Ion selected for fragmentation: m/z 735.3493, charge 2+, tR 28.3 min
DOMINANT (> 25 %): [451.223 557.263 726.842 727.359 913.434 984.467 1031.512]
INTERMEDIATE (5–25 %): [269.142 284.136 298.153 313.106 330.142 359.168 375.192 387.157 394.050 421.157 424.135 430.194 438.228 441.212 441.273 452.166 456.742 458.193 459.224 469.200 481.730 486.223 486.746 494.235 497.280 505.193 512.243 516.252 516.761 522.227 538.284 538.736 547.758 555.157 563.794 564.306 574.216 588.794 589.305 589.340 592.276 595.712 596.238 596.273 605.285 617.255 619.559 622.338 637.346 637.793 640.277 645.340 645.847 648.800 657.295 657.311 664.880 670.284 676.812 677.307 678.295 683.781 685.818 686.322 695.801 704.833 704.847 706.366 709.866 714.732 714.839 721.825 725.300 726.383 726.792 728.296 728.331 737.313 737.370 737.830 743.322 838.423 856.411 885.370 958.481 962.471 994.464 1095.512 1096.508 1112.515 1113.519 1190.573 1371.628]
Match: VGSNQAGEYIFER
Assignment confidence: 99%
Modified residues: none
Precursor mass error: -7.2 ppm
Share of listed intensity explained: 46%
Peptide ends: one end was not made by the enzyme
Peaks accounted for: 387.16 is internal-GSNQ, 451.22 is y3, 469.20 is b5-NH3, 486.22 is b5, 547.76 is y9-H2O²⁺, 557.26 is b6, 564.31 is y4, 596.27 is b7-H2O, 605.29 is y10-NH3²⁺, 648.80 is y11-NH3²⁺, 657.31 is y11²⁺, 676.81 is y12-H2O²⁺, 677.31 is y12-NH3²⁺, 685.82 is y12²⁺, 686.32 is y12²⁺+i, 725.30 is b8-H2O, 726.84 is prec-NH3²⁺, 727.36 is y5, 743.32 is b8, 856.41 is y6, 913.43 is y7, 984.47 is y8, 1095.51 is y9-NH3, 1096.51 is y9-NH3+i, 1112.52 is y9, 1113.52 is y9+i

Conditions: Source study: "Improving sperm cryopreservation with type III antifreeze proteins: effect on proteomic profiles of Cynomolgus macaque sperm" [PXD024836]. Sample conditions: organism: Macaca fascicularis; material: sperm. The proteins underwent trypsin digestion. Instrument | timsTOF Pro.